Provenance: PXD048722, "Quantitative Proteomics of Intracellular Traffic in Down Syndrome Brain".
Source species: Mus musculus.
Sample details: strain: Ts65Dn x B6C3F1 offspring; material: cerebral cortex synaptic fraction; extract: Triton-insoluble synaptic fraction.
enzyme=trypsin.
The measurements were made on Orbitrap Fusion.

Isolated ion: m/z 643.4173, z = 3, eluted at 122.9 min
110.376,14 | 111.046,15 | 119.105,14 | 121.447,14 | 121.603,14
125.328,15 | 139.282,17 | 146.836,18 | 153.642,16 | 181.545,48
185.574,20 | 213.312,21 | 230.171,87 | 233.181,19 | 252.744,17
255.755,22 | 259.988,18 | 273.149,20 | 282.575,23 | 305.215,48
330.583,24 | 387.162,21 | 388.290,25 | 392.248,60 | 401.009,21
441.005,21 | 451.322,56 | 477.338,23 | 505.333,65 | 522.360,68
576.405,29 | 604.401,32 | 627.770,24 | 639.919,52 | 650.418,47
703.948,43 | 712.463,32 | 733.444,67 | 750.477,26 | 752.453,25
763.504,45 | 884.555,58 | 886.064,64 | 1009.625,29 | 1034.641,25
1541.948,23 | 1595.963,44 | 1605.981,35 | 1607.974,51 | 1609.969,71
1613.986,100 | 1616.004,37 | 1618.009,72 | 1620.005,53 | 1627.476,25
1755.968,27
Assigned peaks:
305.215  cleaved tag
392.248  b1
451.322  y1
477.338  a2
505.333  b2
522.360  y2
576.405  a3
604.401  b3
639.919  b6++
650.418  y3
703.948  b7++
712.463  y7++
733.444  b4
763.504  y4
Peptide call: [TMTpro]-SIVEK[TMTpro]IQAK[TMTpro]
Probability correct: 99%
Elemental formula: C69[13C]21H157N15[15N]6O23
Calculated mass: 1927.2288 Da
Mass error: +0.7 ppm
Bonds covered: 8 of 8
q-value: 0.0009
Organism: Mus musculus
Residues whose order the peaks leave open: none